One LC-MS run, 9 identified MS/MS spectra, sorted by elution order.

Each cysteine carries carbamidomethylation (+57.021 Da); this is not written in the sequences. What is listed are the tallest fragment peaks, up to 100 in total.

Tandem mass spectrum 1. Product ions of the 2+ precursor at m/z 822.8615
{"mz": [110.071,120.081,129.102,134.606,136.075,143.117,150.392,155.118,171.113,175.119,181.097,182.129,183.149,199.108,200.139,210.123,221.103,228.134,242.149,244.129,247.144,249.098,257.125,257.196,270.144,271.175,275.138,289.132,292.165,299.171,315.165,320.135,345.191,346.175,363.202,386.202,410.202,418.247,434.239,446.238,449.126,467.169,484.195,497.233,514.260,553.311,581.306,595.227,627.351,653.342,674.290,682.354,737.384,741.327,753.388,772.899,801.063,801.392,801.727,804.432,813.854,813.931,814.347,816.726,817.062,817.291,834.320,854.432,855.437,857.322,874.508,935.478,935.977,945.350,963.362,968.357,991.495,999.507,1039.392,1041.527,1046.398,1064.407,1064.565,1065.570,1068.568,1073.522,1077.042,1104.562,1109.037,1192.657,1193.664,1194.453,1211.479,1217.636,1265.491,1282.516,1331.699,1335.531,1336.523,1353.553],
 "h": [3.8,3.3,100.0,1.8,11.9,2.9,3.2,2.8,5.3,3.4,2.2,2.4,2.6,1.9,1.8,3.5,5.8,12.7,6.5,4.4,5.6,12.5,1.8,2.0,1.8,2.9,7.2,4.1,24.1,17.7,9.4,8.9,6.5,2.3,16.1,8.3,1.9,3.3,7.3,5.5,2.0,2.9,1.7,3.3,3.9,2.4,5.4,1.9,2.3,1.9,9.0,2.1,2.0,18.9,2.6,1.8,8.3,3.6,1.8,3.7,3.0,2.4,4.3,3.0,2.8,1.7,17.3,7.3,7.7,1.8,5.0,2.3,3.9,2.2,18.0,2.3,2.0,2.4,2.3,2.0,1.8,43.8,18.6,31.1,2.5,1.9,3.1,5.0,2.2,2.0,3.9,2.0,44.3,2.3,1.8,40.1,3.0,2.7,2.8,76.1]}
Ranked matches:
1. YKAAFTECCQAAD(-18.01)K: good
Peak annotations: 244.13 = y2; 315.17 = y3; 386.20 = y4; 514.26 = y5; 674.29 = y6; 834.32 = y7; 963.36 = y8; 1064.41 = y9; 1211.48 = y10; 1282.52 = y11; 1353.55 = y12; 741.33 = y13^2; 292.17 = b2; 363.20 = b3; 434.24 = b4; 581.31 = b5; 682.35 = b6; 129.10 = y1-H2O; 497.23 = y5-NH3; 817.29 = y7-NH3; 945.35 = y8-H2O; 1046.40 = y9-H2O; 1194.45 = y10-NH3; 1265.49 = y11-NH3; 1335.53 = y12-H2O; 1336.52 = y12-NH3; 275.14 = b2-NH3; 345.19 = b3-H2O; 346.18 = b3-NH3; 553.31 = a5; 813.85 = precursor-H2O^2; 814.35 = precursor-NH3^2; 200.14 = int KA; 271.18 = int KAA; 418.25 = int KAAF; 449.13 = int CCQ; 120.08 = immonium F; 136.08 = immonium Y

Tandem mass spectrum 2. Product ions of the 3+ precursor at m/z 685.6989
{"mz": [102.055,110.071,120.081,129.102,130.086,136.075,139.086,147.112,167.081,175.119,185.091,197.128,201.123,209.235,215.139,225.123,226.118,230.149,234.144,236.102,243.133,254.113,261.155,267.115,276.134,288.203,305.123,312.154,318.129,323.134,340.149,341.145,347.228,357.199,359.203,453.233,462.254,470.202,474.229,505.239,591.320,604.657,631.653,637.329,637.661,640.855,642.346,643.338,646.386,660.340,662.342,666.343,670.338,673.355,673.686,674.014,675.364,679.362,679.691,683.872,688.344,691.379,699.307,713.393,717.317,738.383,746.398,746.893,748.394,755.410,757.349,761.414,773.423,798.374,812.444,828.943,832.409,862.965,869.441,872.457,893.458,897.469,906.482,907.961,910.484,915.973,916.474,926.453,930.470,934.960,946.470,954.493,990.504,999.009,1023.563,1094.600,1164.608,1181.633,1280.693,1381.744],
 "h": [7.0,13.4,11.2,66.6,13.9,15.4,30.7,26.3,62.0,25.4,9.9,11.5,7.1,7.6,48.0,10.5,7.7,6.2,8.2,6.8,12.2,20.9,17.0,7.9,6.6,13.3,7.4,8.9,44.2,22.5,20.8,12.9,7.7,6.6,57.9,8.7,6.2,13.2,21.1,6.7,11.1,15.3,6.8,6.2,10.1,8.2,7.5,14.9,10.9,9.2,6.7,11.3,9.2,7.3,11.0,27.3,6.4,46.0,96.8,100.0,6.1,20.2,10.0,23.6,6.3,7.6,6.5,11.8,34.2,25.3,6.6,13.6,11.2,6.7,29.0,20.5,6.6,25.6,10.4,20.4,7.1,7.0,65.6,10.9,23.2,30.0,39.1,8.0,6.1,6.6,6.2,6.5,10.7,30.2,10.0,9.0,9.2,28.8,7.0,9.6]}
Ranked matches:
1. ELSTKEPGRTLEPQELAR with an M+1 precursor: good
Peak annotations: 175.12 = y1; 713.39 = y6; 357.20 = y6^2; 683.87 = y12^2; 748.39 = y13^2; 812.44 = y14^2; 862.97 = y15^2; 906.48 = y16^2; 604.66 = y16^3; 642.35 = y17^3; 243.13 = b2; 688.34 = b6; 675.36 = y12-NH3^2; 897.47 = y16-H2O^2; 225.12 = b2-H2O; 312.15 = b3-H2O; 670.34 = b6-H2O; 662.34 = b12-H2O^2; 102.06 = a1; 215.14 = a2; 679.36 = precursor-H2O^3; 679.69 = precursor-NH3^3

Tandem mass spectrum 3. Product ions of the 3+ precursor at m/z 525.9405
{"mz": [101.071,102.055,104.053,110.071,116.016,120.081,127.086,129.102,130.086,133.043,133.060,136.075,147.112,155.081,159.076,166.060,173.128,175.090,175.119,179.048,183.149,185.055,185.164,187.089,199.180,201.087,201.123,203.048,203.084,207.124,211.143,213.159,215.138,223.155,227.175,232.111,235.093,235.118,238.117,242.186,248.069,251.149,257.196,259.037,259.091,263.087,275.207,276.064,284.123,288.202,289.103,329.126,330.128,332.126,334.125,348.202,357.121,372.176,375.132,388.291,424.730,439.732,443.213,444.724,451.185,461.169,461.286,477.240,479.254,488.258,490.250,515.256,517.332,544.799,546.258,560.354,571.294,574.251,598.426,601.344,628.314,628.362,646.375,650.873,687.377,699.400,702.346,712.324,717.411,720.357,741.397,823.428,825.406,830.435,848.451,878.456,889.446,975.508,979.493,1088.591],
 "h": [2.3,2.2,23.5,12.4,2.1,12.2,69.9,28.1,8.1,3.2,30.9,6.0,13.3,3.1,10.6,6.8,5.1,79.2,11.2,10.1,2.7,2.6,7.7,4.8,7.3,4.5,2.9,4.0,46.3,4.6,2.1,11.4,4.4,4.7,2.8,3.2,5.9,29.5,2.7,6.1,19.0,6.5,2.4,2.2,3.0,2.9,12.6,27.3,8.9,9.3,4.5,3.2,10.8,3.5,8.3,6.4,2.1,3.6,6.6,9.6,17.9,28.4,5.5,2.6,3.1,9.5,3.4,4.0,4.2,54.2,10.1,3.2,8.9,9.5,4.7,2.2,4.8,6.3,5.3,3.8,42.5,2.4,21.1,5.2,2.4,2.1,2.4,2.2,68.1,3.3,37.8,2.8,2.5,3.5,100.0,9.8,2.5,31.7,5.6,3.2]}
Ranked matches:
1. N(+0.98)CVILPHIGSATHR: firm
Peak annotations: 175.12 = y1; 571.29 = y5; 628.31 = y6; 741.40 = y7; 878.46 = y8; 439.73 = y8^2; 975.51 = y9; 488.26 = y9^2; 1088.59 = y10; 544.80 = y10^2; 601.34 = y11^2; 650.87 = y12^2; 276.06 = b2; 375.13 = b3; 479.25 = y9-H2O^2; 259.04 = b2-NH3; 357.12 = b3-H2O; 248.07 = a2; 348.20 = int LPH; 461.29 = int ILPH; 110.07 = immonium H; 133.04 = immonium C(cam)

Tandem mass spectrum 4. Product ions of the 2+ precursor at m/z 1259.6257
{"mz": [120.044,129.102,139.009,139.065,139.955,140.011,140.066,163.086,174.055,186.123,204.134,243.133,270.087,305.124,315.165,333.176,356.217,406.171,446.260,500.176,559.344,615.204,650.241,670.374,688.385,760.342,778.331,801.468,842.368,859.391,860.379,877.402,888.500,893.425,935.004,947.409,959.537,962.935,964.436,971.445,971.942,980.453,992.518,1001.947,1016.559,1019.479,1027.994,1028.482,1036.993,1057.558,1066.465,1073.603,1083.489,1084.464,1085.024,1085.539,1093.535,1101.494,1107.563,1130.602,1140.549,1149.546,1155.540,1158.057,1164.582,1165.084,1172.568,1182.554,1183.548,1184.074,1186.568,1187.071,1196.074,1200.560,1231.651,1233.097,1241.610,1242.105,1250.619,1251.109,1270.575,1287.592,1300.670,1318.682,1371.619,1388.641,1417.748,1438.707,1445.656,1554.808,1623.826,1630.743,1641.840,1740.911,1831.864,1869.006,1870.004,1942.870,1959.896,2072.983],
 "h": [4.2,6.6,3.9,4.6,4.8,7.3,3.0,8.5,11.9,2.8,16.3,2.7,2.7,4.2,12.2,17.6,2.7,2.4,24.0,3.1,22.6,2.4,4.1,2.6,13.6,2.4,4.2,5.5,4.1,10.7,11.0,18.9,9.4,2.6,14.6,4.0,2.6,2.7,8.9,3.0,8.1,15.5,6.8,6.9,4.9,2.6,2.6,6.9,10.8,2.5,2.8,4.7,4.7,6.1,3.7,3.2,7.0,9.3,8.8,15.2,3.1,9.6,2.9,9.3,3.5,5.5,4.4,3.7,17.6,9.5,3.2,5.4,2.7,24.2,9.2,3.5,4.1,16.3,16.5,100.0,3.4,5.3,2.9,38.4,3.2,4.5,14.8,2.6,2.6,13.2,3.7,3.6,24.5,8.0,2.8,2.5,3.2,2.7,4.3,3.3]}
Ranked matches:
1. W(+3.99)NTEDKVSHVSTGGGASLELLEGK: good
Peak annotations: 204.13 = y2; 333.18 = y3; 446.26 = y4; 559.34 = y5; 688.39 = y6; 801.47 = y7; 888.50 = y8; 959.54 = y9; 1016.56 = y10; 1130.60 = y12; 1231.65 = y13; 1318.68 = y14; 1417.75 = y15; 1554.81 = y16; 1641.84 = y17; 1740.91 = y18; 1869.01 = y19; 935.00 = y19^2; 992.52 = y20^2; 1107.56 = y22^2; 1164.58 = y23^2; 305.12 = b2; 406.17 = b3; 650.24 = b5; 778.33 = b6; 877.40 = b7; 964.44 = b8; 1101.49 = b9; 1200.56 = b10; 1287.59 = b11; 1388.64 = b12; 1445.66 = b13; 1630.74 = b16; 859.39 = b17^2; 1959.90 = b19; 980.45 = b19^2; 2072.98 = b20; 1036.99 = b20^2; 1093.54 = b21^2; 1158.06 = b22^2; 1186.57 = b23^2; 129.10 = y1-H2O; 186.12 = y2-H2O; 315.17 = y3-H2O; 670.37 = y6-H2O; 1300.67 = y14-H2O; 1623.83 = y17-H2O; 860.38 = b7-NH3; 947.41 = b8-NH3; 1083.49 = b9-H2O; 1084.46 = b9-NH3; 1182.55 = b10-H2O; 1270.58 = b11-NH3; 1371.62 = b12-NH3; 1942.87 = b19-NH3; 971.45 = b19-H2O^2; 971.94 = b19-NH3^2; 1027.99 = b20-H2O^2; 1028.48 = b20-NH3^2; 1085.02 = b21-NH3^2; 1149.55 = b22-NH3^2; 163.09 = a1; 1172.57 = a10; 1250.62 = precursor-H2O^2; 1251.11 = precursor-NH3^2; 243.13 = int LE; 356.22 = int LEL; 1165.08 = y23^2 iso1; 1187.07 = b23^2 iso1; 1870.00 = y19 iso1

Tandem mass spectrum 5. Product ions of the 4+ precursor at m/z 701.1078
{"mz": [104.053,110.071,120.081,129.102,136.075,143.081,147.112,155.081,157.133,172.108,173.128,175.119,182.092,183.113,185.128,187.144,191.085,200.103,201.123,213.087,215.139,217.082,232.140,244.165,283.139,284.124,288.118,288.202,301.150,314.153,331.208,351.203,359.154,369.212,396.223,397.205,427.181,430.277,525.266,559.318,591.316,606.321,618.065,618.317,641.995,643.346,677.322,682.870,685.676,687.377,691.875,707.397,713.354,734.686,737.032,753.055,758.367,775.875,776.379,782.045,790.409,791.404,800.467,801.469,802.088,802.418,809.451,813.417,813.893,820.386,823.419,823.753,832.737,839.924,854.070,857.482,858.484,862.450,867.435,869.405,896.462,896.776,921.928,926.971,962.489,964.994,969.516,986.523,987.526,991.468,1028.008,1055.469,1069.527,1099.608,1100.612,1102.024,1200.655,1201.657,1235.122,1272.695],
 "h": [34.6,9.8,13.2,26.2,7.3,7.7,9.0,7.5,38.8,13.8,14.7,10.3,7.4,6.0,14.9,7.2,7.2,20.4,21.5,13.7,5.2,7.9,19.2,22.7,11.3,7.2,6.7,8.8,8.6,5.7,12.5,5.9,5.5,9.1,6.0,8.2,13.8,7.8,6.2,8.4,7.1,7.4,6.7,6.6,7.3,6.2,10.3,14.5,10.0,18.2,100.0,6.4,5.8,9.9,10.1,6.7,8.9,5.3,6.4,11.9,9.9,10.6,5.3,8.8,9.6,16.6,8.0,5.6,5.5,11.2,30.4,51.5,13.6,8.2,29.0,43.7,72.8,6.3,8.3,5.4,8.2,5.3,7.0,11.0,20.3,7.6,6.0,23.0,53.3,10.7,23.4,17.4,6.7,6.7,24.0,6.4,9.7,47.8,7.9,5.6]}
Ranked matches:
1. ISMPDVDLHLKGPNVKGEYDVTM(+15.99)PK with an M+2 precursor: good
Peak annotations: 147.11 = y1; 244.17 = y2; 591.32 = y5; 869.41 = y7; 1055.47 = y9; 775.88 = y14^2; 839.92 = y15^2; 896.46 = y16^2; 964.99 = y17^2; 823.42 = y22^3; 201.12 = b2; 737.03 = b20^3; 129.10 = y1-H2O; 991.47 = y9-CH4SO; 183.11 = b2-H2O; 314.15 = b3-H2O; 173.13 = a2; 104.05 = immonium M; 110.07 = immonium H; 136.08 = immonium Y; 776.38 = y14^2 iso1; 823.75 = y22^3 iso1

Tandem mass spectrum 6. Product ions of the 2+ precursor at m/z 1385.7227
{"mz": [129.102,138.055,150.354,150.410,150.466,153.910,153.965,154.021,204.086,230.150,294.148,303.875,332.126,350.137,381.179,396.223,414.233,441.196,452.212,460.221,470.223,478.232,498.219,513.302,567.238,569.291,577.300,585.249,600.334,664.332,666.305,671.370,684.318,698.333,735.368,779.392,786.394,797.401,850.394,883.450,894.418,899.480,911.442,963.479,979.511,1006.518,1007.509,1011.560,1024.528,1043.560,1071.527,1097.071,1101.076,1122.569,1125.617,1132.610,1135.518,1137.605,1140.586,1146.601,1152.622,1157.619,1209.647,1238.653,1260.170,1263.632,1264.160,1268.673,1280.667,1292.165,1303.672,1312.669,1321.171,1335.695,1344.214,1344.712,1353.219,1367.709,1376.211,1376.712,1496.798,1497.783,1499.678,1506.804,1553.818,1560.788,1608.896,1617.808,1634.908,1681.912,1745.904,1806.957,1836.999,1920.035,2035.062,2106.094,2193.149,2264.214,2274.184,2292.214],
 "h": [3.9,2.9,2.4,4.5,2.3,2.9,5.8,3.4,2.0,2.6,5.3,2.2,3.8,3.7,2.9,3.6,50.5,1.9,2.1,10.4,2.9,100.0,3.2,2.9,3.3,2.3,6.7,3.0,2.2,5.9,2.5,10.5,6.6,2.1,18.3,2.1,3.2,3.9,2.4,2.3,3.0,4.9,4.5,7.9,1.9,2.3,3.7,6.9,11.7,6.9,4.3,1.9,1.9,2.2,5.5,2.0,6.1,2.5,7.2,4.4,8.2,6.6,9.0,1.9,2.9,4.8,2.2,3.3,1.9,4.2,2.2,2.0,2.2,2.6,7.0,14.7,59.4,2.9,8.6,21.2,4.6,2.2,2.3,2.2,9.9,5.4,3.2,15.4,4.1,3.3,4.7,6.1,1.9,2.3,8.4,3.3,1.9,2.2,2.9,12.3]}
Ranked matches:
1. VSGPDLDLNLKGPSLKGDLDASVPSM(+15.99)K with an M+1 precursor: firm
Peak annotations: 294.15 = y2; 381.18 = y3; 478.23 = y4; 577.30 = y5; 664.33 = y6; 735.37 = y7; 850.39 = y8; 963.48 = y9; 1135.52 = y11; 1263.63 = y12; 1376.71 = y13; 1560.79 = y15; 1617.81 = y16; 1745.90 = y17; 1043.56 = y20^2; 1101.08 = y21^2; 1157.62 = y22^2; 1292.17 = y25^2; 1335.70 = y26^2; 569.29 = b6; 684.32 = b7; 797.40 = b8; 911.44 = b9; 1024.53 = b10; 1152.62 = b11; 1209.65 = b12; 1506.80 = b15; 1634.91 = b16; 1806.96 = b18; 1920.04 = b19; 2035.06 = b20; 2106.09 = b21; 2193.15 = b22; 1097.07 = b22^2; 2292.21 = b23; 1146.60 = b23^2; 1238.65 = b25^2; 129.10 = y1-H2O; 230.15 = y2-CH4SO; 414.23 = y4-CH4SO; 460.22 = y4-H2O; 513.30 = y5-CH4SO; 600.33 = y6-CH4SO; 671.37 = y7-CH4SO; 786.39 = y8-CH4SO; 899.48 = y9-CH4SO; 1071.53 = y11-CH4SO; 1496.80 = y15-CH4SO; 1553.82 = y16-CH4SO; 1681.91 = y17-CH4SO; 1011.56 = y20-CH4SO^2; 1125.62 = y22-CH4SO^2; 1260.17 = y25-CH4SO^2; 666.31 = b7-H2O; 779.39 = b8-H2O; 894.42 = b9-NH3; 1006.52 = b10-H2O; 1007.51 = b10-NH3; 2274.18 = b23-H2O; 1137.61 = b23-H2O^2; 883.45 = a9; 2264.21 = a23; 1353.22 = precursor-CH4SO^2; 1376.21 = precursor-H2O^2; 332.13 = int PSM(+15.99); 441.20 = int PDLD

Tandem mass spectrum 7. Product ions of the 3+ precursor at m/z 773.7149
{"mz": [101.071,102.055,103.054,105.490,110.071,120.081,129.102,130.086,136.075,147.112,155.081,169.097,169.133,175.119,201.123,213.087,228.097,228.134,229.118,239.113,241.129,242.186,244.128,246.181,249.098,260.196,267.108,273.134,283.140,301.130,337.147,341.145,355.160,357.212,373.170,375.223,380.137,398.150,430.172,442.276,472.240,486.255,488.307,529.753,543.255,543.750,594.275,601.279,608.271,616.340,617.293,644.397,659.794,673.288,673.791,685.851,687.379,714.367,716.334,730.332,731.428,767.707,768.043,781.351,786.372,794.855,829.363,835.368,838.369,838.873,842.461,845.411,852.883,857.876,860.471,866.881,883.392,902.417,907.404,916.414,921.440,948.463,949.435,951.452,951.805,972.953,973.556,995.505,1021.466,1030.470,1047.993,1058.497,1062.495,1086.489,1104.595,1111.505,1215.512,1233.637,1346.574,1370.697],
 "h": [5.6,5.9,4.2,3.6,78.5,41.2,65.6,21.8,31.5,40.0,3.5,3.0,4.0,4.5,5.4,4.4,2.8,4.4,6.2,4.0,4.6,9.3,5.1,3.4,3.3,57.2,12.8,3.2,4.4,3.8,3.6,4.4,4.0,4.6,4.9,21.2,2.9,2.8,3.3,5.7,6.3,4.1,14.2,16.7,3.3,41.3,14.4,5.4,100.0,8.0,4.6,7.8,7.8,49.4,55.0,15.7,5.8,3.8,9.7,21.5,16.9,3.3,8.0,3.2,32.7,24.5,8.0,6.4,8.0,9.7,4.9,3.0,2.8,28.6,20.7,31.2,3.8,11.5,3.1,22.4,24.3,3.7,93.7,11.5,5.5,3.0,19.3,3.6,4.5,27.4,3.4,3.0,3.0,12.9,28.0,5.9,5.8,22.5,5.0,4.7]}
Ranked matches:
1. TREGNDLYHEMIESGVIN(+0.98)LK: firm
Peak annotations: 147.11 = y1; 260.20 = y2; 375.22 = y3; 488.31 = y4; 644.40 = y6; 731.43 = y7; 860.47 = y8; 973.56 = y9; 1104.60 = y10; 1233.64 = y11; 1370.70 = y12; 685.85 = y12^2; 673.29 = b6; 337.15 = b6^2; 786.37 = b7; 949.44 = b8; 1086.49 = b9; 543.75 = b9^2; 608.27 = b10^2; 1346.57 = b11; 673.79 = b11^2; 730.33 = b12^2; 794.86 = b13^2; 838.37 = b14^2; 866.88 = b15^2; 916.41 = b16^2; 972.95 = b17^2; 1030.47 = b18^2; 129.10 = y1-H2O; 130.09 = y1-NH3; 242.19 = y2-H2O; 357.21 = y7-H2O^2; 842.46 = y8-H2O; 241.13 = b2-NH3; 829.36 = b14-H2O^2; 857.88 = b15-H2O^2; 907.40 = b16-H2O^2; 1021.47 = b18-H2O^2; 921.44 = a8; 1058.50 = a9; 767.71 = precursor-H2O^3; 768.04 = precursor-NH3^3; 201.12 = int DL-CO; 229.12 = int DL; 239.11 = int HE-CO; 244.13 = int SGV; 249.10 = int HE-H2O; 267.11 = int HE; 273.13 = int YH-CO; 301.13 = int YH; 373.17 = int ESGV; 380.14 = int HEM-H2O; 398.15 = int HEM; 430.17 = int YHE; 543.26 = int LYHE; 102.06 = immonium E; 110.07 = immonium H; 136.08 = immonium Y; 838.87 = b14^2 iso1

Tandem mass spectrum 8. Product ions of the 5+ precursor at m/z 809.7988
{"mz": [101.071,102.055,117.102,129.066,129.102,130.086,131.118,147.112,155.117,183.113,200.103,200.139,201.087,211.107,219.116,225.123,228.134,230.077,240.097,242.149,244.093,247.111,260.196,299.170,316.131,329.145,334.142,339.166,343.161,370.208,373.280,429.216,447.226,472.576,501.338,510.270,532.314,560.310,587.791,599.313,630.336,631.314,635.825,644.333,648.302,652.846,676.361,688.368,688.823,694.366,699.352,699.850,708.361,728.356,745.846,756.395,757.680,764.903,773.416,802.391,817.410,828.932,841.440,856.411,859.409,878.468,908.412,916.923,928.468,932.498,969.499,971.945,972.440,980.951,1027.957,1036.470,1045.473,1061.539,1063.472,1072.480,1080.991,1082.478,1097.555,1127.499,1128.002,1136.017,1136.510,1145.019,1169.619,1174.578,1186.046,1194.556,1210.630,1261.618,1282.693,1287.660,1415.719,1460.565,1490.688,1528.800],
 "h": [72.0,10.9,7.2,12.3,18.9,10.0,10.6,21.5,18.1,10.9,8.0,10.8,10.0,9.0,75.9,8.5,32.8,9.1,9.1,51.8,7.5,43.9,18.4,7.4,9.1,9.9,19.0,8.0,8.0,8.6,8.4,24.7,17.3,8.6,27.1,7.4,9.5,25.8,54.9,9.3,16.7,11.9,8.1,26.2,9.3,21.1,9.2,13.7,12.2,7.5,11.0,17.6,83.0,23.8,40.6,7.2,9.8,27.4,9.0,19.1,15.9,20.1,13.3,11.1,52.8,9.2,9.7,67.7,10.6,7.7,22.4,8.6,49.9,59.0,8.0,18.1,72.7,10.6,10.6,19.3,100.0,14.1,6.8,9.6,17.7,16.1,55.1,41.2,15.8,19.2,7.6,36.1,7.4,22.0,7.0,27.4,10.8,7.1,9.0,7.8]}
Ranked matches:
1. M(+15.99)VSLLQEKNDLQLQVQAEQDNLNDAEERCDQLIK with an M+1 precursor: firm
Peak annotations: 147.11 = y1; 260.20 = y2; 373.28 = y3; 501.34 = y4; 932.50 = y7; 1061.54 = y8; 1261.62 = y10; 631.31 = y10^2; 688.82 = y11^2; 1490.69 = y12; 745.85 = y12^2; 802.39 = y13^2; 859.41 = y14^2; 916.92 = y15^2; 980.95 = y16^2; 1045.47 = y17^2; 1080.99 = y18^2; 1145.02 = y19^2; 1194.56 = y20^2; 247.11 = b2; 334.14 = b3; 447.23 = b4; 560.31 = b5; 688.37 = b6; 817.41 = b7; 1174.58 = b10; 587.79 = b10^2; 1287.66 = b11; 644.33 = b11^2; 1415.72 = b12; 708.36 = b12^2; 1528.80 = b13; 764.90 = b13^2; 828.93 = b14^2; 878.47 = b15^2; 129.10 = y1-H2O; 130.09 = y1-NH3; 908.41 = y15-NH3^2; 971.95 = y16-H2O^2; 972.44 = y16-NH3^2; 1036.47 = y17-H2O^2; 1072.48 = y18-NH3^2; 1136.02 = y19-H2O^2; 1136.51 = y19-NH3^2; 1186.05 = y20-NH3^2; 183.11 = b2-CH4SO; 316.13 = b3-H2O; 429.22 = b4-H2O; 635.83 = b11-NH3^2; 699.35 = b12-H2O^2; 699.85 = b12-NH3^2; 756.40 = b13-NH3^2; 969.50 = b17-NH3^2; 1097.56 = b19-H2O^2; 219.12 = a2; 532.31 = a5; 200.10 = int QA; 200.14 = int QV-CO; 201.09 = int AE; 228.13 = int QV; 230.08 = int ND; 242.15 = int LQ; 244.09 = int QD; 299.17 = int VQA; 329.15 = int QAE; 343.16 = int NDL; 370.21 = int QLQ; 101.07 = immonium Q; 102.06 = immonium E

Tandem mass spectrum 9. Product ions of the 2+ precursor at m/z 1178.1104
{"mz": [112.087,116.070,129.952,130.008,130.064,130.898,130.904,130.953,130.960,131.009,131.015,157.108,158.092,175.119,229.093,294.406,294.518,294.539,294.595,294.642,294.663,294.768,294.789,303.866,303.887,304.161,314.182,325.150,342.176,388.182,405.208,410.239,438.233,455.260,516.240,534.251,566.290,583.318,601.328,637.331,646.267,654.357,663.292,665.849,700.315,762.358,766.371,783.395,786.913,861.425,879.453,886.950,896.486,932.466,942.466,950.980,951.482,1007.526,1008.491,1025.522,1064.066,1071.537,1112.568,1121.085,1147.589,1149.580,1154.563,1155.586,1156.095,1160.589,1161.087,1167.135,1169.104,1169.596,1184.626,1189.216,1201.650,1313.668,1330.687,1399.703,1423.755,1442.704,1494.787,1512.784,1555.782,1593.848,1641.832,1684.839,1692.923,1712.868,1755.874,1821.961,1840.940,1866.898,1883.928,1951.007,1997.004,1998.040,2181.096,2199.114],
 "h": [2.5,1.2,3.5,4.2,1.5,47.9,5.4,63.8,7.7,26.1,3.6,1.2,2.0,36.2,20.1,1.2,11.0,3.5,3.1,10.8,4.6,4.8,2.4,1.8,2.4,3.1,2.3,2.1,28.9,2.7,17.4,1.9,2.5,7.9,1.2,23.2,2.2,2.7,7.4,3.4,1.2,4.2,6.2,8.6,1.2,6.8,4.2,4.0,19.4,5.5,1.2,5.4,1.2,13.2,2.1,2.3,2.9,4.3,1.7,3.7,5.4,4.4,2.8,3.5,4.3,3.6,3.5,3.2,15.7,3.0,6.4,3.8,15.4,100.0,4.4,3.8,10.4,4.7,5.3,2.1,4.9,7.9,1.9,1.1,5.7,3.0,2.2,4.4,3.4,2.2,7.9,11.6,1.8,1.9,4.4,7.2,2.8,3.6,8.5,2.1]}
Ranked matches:
1. NNLLQAELEELRAVVEQ(+0.98)TER: firm
Peak annotations: 175.12 = y1; 304.16 = y2; 405.21 = y3; 534.25 = y4; 663.29 = y5; 762.36 = y6; 861.43 = y7; 932.47 = y8; 1201.65 = y10; 601.33 = y10^2; 1330.69 = y11; 665.85 = y11^2; 786.91 = y13^2; 886.95 = y15^2; 950.98 = y16^2; 1007.53 = y17^2; 1064.07 = y18^2; 1121.09 = y19^2; 229.09 = b2; 342.18 = b3; 455.26 = b4; 583.32 = b5; 654.36 = b6; 783.40 = b7; 896.49 = b8; 1025.52 = b9; 1154.56 = b10; 1423.76 = b12; 1494.79 = b13; 1593.85 = b14; 1692.92 = b15; 1821.96 = b16; 1951.01 = b17; 2181.10 = b19; 157.11 = y1-H2O; 158.09 = y1-NH3; 388.18 = y3-NH3; 516.24 = y4-H2O; 646.27 = y5-NH3; 1071.54 = y9-NH3; 1184.63 = y10-NH3; 1313.67 = y11-NH3; 1442.70 = y12-NH3; 1555.78 = y13-NH3; 1684.84 = y14-NH3; 1755.87 = y15-NH3; 1883.93 = y16-NH3; 942.47 = y16-NH3^2; 1997.00 = y17-NH3; 1112.57 = y19-NH3^2; 325.15 = b3-NH3; 438.23 = b4-NH3; 566.29 = b5-NH3; 637.33 = b6-NH3; 766.37 = b7-NH3; 879.45 = b8-NH3; 1008.49 = b9-NH3; 314.18 = a3; 1169.10 = precursor-H2O^2; 1169.60 = precursor-NH3^2; 112.09 = immonium R-NH3; 951.48 = y16^2 iso1

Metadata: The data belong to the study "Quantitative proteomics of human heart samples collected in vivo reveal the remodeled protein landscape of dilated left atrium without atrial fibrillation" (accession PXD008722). The specimen is from Homo sapiens. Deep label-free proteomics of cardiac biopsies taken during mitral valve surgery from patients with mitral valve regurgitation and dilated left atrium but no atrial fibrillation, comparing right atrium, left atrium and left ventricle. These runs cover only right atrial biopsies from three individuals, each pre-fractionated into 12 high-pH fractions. Experimental condition: material: right atrium biopsy; clinical group: mitral valve regurgitation; fraction: 12. Peptides were generated by digestion with trypsin. For these measurements the instrument was Q Exactive and fragmentation was done by HCD.